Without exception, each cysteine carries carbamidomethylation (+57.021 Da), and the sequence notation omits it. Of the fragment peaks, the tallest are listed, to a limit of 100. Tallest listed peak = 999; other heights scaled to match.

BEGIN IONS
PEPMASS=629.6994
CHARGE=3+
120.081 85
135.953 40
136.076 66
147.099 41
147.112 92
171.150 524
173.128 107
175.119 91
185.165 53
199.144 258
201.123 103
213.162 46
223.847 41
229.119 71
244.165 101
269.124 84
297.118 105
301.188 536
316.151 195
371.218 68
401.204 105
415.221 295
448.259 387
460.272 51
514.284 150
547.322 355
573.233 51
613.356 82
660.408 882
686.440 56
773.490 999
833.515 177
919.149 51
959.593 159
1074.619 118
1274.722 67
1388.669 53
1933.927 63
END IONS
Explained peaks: y1 +K = 147.112, y2 +P = 244.165, y3 +G = 301.188, y4 +F = 448.259, y5 +V = 547.322, y6 +L = 660.408, y7 +L = 773.490, y9 +SV = 959.593, y10 +D = 1074.619, y12 +SL = 1274.722, b2 +VV = 199.144, b4 +SD = 401.204, b5 +I = 514.284, b6 +V = 613.356, a2 = 171.150, internal-SL-CO = 173.128, internal-SL = 201.123, internal-DI = 229.119, internal-SDI = 316.151, internal-VSDI = 415.221, immonium F = 120.081
Top candidate: VVSDIVSLDSVLLVFGPK
Assignment confidence: 99%
Mods: none
Chemical formula: C88H147N19O26
Monoisotopic mass: 1886.0765 Da
Error: -0.1 ppm
Backbone bonds with an ion: 13 of 17
Measured neutral mass: 1886.076 Da

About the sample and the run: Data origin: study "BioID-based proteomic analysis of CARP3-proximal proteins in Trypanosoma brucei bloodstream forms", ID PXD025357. The analysed material came from Trypanosoma brucei. Experimental condition: material: cells; time: bloodstream form. For digestion, trypsin was used. The mass spectrometer was Q Exactive. Fragment m/z values are singly charged equivalents where a charge could be assigned, and as recorded otherwise.